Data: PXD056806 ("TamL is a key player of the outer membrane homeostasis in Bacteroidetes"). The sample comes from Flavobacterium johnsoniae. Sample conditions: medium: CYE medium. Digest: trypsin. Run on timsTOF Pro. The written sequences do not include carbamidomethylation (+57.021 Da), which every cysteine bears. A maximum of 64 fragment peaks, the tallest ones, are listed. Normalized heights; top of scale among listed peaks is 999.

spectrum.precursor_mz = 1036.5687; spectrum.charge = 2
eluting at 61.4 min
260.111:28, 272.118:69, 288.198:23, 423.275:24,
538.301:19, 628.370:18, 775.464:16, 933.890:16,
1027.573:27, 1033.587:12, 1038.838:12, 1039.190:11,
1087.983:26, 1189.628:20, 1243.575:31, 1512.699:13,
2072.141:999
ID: AAEIKEKLGTQEFPEILR
Estimated confidence: 60%
Observed mass: 2071.123 Da
Peak labels: 288.198 = y2+ +LR | 1189.628 = y10+ | 1027.573 = prec-H2O++ | 2072.141 = prec+